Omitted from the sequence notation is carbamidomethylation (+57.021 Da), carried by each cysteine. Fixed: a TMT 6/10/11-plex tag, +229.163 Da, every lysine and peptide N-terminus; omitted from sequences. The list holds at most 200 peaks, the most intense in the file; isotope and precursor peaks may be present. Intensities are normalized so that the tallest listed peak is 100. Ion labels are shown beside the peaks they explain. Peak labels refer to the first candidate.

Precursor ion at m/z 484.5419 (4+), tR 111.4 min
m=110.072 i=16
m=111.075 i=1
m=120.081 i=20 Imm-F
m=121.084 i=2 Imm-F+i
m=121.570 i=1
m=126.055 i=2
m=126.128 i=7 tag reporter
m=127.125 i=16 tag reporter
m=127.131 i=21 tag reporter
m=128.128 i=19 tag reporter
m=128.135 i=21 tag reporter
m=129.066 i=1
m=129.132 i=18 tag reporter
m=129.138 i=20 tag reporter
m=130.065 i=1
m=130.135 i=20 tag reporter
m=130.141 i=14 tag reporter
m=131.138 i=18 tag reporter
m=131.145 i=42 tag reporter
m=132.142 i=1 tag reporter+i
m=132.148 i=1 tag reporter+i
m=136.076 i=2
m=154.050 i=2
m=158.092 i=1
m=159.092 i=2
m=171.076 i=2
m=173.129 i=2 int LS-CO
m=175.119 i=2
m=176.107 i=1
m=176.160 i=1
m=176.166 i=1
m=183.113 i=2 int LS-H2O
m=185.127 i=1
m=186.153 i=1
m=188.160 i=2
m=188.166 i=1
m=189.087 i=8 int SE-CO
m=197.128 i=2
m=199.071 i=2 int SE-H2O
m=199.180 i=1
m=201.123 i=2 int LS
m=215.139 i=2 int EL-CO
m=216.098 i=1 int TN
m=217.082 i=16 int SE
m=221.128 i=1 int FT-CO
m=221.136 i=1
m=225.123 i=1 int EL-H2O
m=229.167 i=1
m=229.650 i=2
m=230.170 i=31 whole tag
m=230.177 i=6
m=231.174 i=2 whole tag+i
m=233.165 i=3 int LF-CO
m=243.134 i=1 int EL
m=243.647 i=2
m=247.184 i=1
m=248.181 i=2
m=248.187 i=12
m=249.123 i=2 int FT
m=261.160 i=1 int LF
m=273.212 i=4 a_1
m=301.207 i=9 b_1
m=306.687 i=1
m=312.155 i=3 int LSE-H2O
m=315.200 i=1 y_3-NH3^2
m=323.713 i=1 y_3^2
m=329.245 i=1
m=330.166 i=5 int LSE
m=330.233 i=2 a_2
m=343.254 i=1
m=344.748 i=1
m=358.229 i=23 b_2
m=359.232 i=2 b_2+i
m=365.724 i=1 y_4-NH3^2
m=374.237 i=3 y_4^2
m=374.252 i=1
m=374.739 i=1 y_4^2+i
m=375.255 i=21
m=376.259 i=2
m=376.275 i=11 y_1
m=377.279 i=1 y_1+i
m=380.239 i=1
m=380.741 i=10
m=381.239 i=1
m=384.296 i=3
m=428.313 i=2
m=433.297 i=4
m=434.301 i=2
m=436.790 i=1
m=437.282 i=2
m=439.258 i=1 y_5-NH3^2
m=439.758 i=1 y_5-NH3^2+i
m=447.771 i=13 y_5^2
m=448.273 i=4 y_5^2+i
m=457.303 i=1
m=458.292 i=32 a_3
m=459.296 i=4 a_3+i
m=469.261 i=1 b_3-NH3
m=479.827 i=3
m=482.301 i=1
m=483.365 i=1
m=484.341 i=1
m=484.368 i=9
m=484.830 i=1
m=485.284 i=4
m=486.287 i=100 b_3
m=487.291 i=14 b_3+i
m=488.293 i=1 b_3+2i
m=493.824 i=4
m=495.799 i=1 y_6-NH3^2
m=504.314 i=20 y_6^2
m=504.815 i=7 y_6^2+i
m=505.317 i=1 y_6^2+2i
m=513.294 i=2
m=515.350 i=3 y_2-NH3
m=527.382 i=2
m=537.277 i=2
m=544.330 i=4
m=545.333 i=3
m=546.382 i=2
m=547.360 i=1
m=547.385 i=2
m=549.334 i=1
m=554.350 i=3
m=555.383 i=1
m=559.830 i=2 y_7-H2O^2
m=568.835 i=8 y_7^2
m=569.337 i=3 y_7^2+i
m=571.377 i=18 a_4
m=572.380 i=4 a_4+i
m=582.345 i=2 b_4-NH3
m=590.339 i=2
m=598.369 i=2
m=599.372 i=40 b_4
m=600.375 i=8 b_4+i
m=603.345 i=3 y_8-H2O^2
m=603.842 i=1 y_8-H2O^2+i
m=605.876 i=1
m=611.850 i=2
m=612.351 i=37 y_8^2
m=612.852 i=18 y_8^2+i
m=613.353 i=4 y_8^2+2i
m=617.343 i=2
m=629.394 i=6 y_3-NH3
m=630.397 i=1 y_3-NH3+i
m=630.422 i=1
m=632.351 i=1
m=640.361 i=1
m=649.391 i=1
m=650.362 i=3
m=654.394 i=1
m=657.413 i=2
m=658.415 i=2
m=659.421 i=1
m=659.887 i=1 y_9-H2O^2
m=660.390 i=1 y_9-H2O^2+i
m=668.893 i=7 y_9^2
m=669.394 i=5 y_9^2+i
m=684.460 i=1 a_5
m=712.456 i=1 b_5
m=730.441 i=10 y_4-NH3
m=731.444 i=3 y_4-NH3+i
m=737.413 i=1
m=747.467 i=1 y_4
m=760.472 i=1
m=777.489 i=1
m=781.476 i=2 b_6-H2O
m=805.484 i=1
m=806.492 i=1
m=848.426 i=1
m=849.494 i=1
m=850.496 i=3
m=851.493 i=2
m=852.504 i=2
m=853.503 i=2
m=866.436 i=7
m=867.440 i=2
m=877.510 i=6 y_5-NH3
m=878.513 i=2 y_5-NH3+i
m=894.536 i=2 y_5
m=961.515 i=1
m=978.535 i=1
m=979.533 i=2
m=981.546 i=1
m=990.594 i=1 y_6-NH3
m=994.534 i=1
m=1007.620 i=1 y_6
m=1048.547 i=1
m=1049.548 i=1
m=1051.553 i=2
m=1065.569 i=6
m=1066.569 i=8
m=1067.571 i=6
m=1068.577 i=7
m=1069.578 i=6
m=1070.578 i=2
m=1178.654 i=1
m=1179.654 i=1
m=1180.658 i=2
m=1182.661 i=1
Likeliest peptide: AGQLLSELFTNRK
Confidence: more likely than not, 80%
Alternatives: AGQLISELFTNRK, less likely, 20%
The I/L forms fit the peaks equally well.

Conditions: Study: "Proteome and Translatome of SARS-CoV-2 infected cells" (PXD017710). Species sampled: Homo sapiens. Digestion protease: trypsin. Mass spectrometer Q Exactive HF, fragmentation HCD.